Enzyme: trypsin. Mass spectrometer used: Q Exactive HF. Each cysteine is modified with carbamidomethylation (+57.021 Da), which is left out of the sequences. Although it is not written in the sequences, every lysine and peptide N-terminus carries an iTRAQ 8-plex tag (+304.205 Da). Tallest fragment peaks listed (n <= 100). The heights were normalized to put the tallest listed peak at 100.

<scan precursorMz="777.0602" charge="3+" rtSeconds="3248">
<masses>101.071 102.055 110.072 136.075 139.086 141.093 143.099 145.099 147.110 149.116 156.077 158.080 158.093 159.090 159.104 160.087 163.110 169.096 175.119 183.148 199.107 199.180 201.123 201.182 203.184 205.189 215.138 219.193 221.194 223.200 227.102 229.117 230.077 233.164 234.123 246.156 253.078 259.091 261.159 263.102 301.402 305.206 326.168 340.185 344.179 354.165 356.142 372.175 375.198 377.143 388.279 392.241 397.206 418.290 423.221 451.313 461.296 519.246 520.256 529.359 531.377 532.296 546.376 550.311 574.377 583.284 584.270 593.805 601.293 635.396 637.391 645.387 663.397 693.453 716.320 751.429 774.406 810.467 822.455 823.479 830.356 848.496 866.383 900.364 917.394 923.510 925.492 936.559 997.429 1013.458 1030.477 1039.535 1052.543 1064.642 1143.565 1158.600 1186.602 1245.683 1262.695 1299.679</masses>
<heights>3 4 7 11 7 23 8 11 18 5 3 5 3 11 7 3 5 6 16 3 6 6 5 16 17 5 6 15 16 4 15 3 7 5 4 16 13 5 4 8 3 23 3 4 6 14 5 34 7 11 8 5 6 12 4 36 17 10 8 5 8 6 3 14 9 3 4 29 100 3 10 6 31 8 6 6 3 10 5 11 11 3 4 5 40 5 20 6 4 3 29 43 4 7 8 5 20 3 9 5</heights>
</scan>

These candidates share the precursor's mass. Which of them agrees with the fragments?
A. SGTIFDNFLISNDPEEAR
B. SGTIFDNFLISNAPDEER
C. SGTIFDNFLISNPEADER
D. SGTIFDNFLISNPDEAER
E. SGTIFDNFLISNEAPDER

Result: A, SGTIFDNFLISNDPEEAR. Per candidate, the matched b and y ions number 17 for A, 14 for B, 14 for C, 15 for D and 14 for E.

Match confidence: almost certain
Ion assignments: 102.055 -> immonium E; 158.093 -> y1-NH3+; 175.119 -> y1+; 246.156 -> y2+; 356.142 -> int. PEE; 375.198 -> y3+; 377.143 -> int. FDN; 392.241 -> b1+; 550.311 -> b3+; 583.284 -> y5-H2O+; 584.270 -> y5-NH3+; 601.293 -> y5+; 645.387 -> b4-H2O+; 663.397 -> b4+; 716.320 -> y6+; 810.467 -> b5+; 830.356 -> y7+; 900.364 -> y8-NH3+; 917.394 -> y8+; 925.492 -> b6+; 1013.458 -> y9-NH3+; 1030.477 -> y9+; 1039.535 -> b7+; 1143.565 -> y10+; 1158.600 -> a8+; 1186.602 -> b8+; 1299.679 -> b9+